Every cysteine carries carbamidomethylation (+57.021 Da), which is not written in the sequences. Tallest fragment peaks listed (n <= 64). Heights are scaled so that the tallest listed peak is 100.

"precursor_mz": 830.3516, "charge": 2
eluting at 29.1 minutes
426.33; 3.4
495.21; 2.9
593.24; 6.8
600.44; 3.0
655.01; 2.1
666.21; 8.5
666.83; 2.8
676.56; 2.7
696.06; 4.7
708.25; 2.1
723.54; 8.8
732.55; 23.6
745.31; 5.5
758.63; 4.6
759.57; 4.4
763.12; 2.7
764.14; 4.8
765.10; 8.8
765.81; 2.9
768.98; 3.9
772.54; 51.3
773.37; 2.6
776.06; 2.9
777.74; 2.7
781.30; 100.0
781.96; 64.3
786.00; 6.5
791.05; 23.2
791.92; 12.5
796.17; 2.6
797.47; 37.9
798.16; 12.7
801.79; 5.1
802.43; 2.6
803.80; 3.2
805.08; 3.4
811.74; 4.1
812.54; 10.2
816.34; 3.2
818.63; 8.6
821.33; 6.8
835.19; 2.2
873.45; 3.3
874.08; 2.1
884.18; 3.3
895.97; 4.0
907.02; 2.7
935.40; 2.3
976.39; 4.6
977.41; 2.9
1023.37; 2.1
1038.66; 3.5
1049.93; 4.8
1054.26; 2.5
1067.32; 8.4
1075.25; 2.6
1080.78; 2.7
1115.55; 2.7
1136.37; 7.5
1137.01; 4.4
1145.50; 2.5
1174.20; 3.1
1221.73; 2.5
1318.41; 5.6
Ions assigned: 666.21: y6; 1067.32: y10; 426.33: b4; 593.24: b5; 1136.37: y11-98; 495.21: b5-98; 976.39: b9-18; 1318.41: b13-98; 781.30: prec-98^2
Assignment: GIVRS[Phospho]PCGSPTGS[Phospho]PK
ID confidence: 80%
Other possibilities: GIVRS[Phospho]PCGSPT[Phospho]GSPK, 10%
The site of the modification is ambiguous.
Protein's organism: Mus musculus

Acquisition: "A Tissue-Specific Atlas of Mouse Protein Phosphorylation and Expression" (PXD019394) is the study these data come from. This one is from Mus musculus. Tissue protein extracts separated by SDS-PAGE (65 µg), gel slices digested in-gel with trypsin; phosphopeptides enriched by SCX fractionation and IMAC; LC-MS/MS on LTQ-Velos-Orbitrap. Digest: trypsin. The data were collected using CID fragmentation. Fragment masses are of low resolution, good to about 0.5 m/z.